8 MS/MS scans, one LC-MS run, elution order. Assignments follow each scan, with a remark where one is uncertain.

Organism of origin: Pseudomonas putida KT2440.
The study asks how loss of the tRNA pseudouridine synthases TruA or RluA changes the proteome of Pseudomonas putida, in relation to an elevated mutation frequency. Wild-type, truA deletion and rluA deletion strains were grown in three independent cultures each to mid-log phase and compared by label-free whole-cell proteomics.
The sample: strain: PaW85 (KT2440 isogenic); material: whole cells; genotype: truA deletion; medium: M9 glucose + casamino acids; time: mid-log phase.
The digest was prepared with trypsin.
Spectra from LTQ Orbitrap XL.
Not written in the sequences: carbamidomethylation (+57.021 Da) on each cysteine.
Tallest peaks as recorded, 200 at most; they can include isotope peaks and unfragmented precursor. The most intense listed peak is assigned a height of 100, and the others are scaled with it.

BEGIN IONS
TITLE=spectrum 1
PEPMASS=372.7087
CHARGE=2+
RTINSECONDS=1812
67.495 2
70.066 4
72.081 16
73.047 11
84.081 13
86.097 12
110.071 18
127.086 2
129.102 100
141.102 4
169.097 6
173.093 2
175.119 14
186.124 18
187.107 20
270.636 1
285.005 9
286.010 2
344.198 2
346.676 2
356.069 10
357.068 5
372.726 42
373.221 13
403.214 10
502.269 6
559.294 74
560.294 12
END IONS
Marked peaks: none made
Plausible peptides: no reliable match

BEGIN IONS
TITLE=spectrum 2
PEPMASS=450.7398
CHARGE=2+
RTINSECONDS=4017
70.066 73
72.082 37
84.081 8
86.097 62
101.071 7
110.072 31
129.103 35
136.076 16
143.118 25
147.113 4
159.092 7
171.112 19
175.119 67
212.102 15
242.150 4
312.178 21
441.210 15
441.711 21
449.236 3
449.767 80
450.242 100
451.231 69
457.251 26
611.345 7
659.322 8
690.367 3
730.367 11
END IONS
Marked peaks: y1 +R at 175.12, y4 +PGQ at 457.25, y7 +AAM at 730.37, b2 +GL at 171.11, b3 +A at 242.15, a2 at 143.12, immonium P at 70.07, immonium L/I at 86.10, immonium Q at 101.07
Plausible peptides:
1) GLAAMPGQR [0.70]
2) none of these [0.30]

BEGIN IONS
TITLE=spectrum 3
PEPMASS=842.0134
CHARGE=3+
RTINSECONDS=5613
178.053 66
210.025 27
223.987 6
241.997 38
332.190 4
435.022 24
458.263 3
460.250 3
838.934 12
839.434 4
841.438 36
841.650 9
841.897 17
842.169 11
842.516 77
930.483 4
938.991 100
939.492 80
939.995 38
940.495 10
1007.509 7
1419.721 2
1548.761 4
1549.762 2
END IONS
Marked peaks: none made
Plausible peptides: no reliable match

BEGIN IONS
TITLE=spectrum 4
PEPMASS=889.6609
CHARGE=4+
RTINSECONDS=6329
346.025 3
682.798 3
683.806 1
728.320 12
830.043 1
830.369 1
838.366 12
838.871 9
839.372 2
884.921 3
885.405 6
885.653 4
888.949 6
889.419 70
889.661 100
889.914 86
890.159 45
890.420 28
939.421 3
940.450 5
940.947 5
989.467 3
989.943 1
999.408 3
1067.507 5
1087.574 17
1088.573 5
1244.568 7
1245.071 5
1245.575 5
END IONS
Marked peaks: none made
Plausible peptides: not identified

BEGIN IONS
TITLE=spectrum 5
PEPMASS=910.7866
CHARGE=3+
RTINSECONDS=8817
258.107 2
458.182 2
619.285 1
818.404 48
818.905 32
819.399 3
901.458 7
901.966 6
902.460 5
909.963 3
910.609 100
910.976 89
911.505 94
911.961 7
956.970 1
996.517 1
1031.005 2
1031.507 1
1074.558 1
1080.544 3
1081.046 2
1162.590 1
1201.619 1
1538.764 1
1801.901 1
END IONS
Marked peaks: y17 at 1801.90, y17^2 at 901.46, y19^2 +MQ at 1031.01, y20^2 +V at 1080.54, y22^2 +EI at 1201.62, b3 +AAD at 258.11, b5 +AE at 458.18, y18-17^2 at 956.97, y17^2+i at 901.97, y17^2+2i at 902.46, y19^2+i at 1031.51, y20^2+i at 1081.05
Plausible peptides:
1) AADAEIVMQPTTSAELDQDGAEKVLK [0.60]
2) none of these [0.40]

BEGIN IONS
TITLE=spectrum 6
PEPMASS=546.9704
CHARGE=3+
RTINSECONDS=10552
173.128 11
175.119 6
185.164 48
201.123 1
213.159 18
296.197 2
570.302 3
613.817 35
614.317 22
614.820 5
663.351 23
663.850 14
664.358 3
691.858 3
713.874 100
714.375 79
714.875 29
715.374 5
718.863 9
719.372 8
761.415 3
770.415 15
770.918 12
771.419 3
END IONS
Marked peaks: y1 +R at 175.12, y9^2 at 570.30, y10^2 +S at 613.82, y11^2 +V at 663.35, y12^2 +T at 713.87, y13^2 +L at 770.42, b2 +VL at 213.16, y13-18^2 at 761.42, b3-18 at 296.20, a2 at 185.16, internal TV-28 at 173.13, internal TV at 201.12, y10^2+i at 614.32, y10^2+2i at 614.82, y11^2+i at 663.85, y11^2+2i at 664.36, y12^2+i at 714.38, y12^2+2i at 714.88, y12^2+3i at 715.37, y13^2+i at 770.92, y13^2+2i at 771.42
Plausible peptides:
1) VLTVSNAFAEIYRR [0.90]
PTMs: none
Formula: C74H119N21O21
Precursor mass error: +0.3 ppm
Bond coverage: 6 of 13
Protein's organism: Pseudomonas putida

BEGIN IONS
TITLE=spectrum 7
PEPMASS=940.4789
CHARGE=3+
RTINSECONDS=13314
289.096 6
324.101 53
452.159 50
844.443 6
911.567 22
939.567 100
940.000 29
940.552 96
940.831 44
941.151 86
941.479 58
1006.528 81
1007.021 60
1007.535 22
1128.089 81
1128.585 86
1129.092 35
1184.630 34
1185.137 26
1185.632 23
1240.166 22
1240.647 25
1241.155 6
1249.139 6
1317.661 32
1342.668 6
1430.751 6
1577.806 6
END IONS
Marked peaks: y11 at 1317.66, y12 +L at 1430.75, y13 +F at 1577.81, y17^2 at 1006.53, y20^2 +GSV at 1128.09, y21^2 +I at 1184.63, b2 +YC at 324.10, b3 +Q at 452.16, internal CQ at 289.10, y20^2+i at 1128.59, y20^2+2i at 1129.09, y21^2+i at 1185.14, y21^2+2i at 1185.63
Plausible peptides:
1) YCQIGSVPLSHFLSSEQIEQIVER [0.90]
PTMs: only the fixed ones
Formula: C124H195N33O40S
Precursor mass error: +6.7 ppm
Bond coverage: 7 of 23
Protein's organism: Pseudomonas putida

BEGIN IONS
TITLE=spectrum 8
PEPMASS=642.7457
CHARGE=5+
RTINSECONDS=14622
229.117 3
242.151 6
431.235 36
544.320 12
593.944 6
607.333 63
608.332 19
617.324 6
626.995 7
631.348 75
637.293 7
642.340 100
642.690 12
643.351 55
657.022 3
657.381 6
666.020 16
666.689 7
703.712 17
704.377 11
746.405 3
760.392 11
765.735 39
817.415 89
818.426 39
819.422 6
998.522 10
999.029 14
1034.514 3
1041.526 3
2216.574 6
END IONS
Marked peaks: y3 +QQR at 431.24, y4 +L at 544.32, y5 +S at 631.35, y6 +E at 760.39, y7 +G at 817.42, b11^2 at 637.29, b18^2 at 998.52, b18^3 at 666.02, b19^3 +L at 703.71, b20^3 +Q at 746.41, internal LD at 229.12, internal LQ at 242.15, b18^2+i at 999.03
Plausible peptides:
1) YRDSLDDLAHSLKTPLAVLQGVGESLQQR [0.90]
PTMs: none
Formula: C139H229N41O46
Precursor mass error: +2.5 ppm
Bond coverage: 9 of 28
Protein's organism: Pseudomonas putida